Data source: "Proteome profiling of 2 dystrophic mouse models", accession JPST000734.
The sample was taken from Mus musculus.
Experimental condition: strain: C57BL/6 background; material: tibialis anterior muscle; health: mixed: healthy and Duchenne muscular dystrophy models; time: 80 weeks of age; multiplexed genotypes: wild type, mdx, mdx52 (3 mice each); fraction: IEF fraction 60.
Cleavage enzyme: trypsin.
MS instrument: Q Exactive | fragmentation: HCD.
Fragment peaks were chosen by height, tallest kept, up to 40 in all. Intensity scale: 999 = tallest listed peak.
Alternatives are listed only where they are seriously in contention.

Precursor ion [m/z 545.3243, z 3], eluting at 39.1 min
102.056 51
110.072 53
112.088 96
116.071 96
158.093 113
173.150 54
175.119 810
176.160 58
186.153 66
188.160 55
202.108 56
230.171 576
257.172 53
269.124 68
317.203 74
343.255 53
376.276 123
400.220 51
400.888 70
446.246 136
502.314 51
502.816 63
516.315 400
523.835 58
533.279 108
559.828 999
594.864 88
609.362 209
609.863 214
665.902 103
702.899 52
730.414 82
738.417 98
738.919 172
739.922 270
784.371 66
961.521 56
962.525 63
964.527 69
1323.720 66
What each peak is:
102.056,imm(E)
112.088,imm(R-NH3)
158.093,y1-NH3
175.119,y1
230.171,intact tag
317.203,b1
400.220,y3-NH3
446.246,b2
502.314,b5^2+
502.816,b5^2+ iso1
516.315,y4
533.279,b3
559.828,b6^2+
594.864,y8^2+
609.362,b7^2+
609.863,b7^2+ iso1
665.902,b8^2+
Top hit: (tmt)-SESLK(tmt)DVLER
Conf.: very strong, 99%
Molecular formula: C65[13C]8H126N16[15N]2O23 | Calculated monoisotopic mass: 1632.9452 Da | Error: +3.6 ppm | Backbone bonds with an ion: 8 of 9 | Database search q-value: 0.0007 | From protein: Bisphosphoglycerate mutase (Bpgm, P15327) | Protein positions: 155-164